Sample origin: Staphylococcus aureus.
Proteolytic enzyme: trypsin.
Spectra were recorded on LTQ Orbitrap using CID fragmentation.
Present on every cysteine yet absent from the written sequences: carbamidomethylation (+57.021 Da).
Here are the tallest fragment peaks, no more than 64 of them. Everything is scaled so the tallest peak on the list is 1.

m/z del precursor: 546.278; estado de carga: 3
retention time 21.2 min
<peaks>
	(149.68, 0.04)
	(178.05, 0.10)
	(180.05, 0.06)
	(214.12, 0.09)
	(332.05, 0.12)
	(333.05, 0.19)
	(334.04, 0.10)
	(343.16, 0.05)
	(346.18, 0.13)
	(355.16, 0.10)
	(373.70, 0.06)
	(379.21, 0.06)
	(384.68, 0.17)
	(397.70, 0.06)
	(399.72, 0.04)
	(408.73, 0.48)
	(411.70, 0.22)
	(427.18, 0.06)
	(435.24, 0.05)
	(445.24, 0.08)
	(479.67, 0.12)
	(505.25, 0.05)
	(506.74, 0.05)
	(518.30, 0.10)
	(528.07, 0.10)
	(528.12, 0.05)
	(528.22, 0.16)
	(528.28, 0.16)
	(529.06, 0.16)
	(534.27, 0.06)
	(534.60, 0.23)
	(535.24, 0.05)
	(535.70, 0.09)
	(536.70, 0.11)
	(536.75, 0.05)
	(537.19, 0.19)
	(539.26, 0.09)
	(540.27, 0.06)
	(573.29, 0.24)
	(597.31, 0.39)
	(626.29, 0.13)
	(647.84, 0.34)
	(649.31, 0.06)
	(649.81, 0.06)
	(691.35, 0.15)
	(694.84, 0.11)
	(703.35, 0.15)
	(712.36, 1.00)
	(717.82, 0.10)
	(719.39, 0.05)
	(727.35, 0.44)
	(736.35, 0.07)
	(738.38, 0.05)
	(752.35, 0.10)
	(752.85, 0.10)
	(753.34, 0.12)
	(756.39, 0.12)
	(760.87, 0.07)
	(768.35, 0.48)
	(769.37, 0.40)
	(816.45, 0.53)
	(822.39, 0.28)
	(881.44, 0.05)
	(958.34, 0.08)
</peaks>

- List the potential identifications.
  VNETLAQIPEEEHK, almost certain, 99%

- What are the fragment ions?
    214.12 b2
  343.16 b3
  384.68 y6++
  427.18 b4-NH3
  505.25 y8++
  540.27 precursor-H2O+++
  597.31 y10++
  647.84 y11++
  703.35 y12-H2O++
  712.36 y12++
  738.38 b7-H2O
  756.39 b7
  760.87 y13-NH3++
  768.35 y6
  769.37 y13++
  881.44 y7

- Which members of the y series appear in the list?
  y6, y7, y8, y10, y11, y12 and y13.

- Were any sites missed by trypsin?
  None were missed.

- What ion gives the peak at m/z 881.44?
  m/z 881.44 is due to y7, that is, the last 7 residues (IPEEEHK), charge 1+.

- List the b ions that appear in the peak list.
  b2, b3 and b7.